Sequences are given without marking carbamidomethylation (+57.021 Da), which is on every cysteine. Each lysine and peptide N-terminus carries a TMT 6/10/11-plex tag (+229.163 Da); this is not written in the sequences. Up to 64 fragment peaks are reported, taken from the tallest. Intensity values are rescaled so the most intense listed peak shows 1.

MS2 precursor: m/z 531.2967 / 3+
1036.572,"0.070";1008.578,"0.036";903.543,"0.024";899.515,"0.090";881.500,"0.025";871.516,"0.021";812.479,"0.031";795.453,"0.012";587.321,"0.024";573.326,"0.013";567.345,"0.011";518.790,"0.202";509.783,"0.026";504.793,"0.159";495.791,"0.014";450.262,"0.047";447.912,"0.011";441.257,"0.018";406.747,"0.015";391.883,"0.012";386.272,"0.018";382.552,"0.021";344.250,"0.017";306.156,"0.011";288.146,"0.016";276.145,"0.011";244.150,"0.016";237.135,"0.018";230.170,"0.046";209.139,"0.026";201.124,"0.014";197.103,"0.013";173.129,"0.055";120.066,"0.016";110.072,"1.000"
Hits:
* RPTVESHHVSIT 0.99
Elemental formula: C66[13C]4H115N20[15N]O21
Precursor error: +0.1 ppm
Intensity explained: 84%
Bonds covered: 6 of 11
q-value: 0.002
From protein: Calcium/calmodulin-dependent protein kinase kinase 2 (CAMKK2, Q96RR4)
Location: 143-154
Species: Homo sapiens
Cleavage: one end was not made by the enzyme
Residues whose order the peaks leave open: P2-E5, V9-I11
Fragment assignments:
1036.572,"0.070" b7+;1008.578,"0.036" a7+;903.543,"0.024" unassigned;899.515,"0.090" b6+;881.500,"0.025" b6-H2O+;871.516,"0.021" a6+;812.479,"0.031" b5+;795.453,"0.012" b5-NH3+;587.321,"0.024" b8++;573.326,"0.013" unassigned;567.345,"0.011" b3-NH3+;518.790,"0.202" b7++;509.783,"0.026" b7-H2O++;504.793,"0.159" unassigned;495.791,"0.014" unassigned;450.262,"0.047" b6++;447.912,"0.011" unassigned;441.257,"0.018" b6-H2O++;406.747,"0.015" b5++;391.883,"0.012" unassigned;386.272,"0.018" b1+;382.552,"0.021" unassigned;344.250,"0.017" unassigned;306.156,"0.011" unassigned;288.146,"0.016" unassigned;276.145,"0.011" unassigned;244.150,"0.016" unassigned;237.135,"0.018" int(HV);230.170,"0.046" intact tag;209.139,"0.026" int(HV-CO);201.124,"0.014" int(TV);197.103,"0.013" unassigned;173.129,"0.055" int(TV-CO);120.066,"0.016" y1+;110.072,"1.000" immonium H

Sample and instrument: Sample: Homo sapiens. Sample conditions: material: lysate mix of HEK293, K-562, HepG2 cells and placenta; method: kinobeads pull-down, TMT labelled. The protease used was trypsin.